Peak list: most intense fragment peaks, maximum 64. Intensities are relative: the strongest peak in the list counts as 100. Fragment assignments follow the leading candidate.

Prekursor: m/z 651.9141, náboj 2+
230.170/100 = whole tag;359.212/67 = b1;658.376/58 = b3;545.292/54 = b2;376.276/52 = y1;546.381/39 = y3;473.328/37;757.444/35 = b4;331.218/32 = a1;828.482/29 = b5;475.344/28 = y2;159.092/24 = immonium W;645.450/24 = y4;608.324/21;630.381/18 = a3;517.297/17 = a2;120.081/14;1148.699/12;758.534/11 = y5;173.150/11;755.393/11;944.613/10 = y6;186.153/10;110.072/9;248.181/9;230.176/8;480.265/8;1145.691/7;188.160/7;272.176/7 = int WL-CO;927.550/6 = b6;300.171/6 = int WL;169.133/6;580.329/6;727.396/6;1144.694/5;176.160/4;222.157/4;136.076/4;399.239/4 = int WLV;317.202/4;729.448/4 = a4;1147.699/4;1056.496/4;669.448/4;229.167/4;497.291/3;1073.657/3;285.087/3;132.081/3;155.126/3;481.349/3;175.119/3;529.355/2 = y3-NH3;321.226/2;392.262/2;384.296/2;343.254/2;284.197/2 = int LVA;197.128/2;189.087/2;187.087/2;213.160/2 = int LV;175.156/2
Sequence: [TMT6plex]-EWLVAVK[TMT6plex]
Certainty: firm, 99%
PTMs: a TMT 6/10/11-plex tag on the N-terminus and a TMT 6/10/11-plex tag on K7
Elemental formula: C57[13C]8H105N11[15N]2O14
Calculated mass: 1301.8113 Da
Precursor mass error: +1.8 ppm
Explained intensity: 71%
Bonds covered: 6 of 6
From protein: Procollagen galactosyltransferase 1 (COLGALT1, Q8NBJ5)
Species: Homo sapiens
Observed mass: 1301.814 Da
Probably co-isolated: [TMT6plex]-SYQFWDTQPVPK[TMT6plex], 3+, precursor 652.02. Ions: y2 473.328, b2 480.265, b3 608.324, y4 669.448, b4 755.393, b6 1056.496

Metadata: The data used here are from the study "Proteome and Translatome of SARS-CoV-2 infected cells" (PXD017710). The specimen is from Homo sapiens. Experimental condition: run type: fraction series; material: cells; fraction: 6. The peptides result from digestion with trypsin. Instrument used: Q Exactive HF. Fragmentation used: HCD.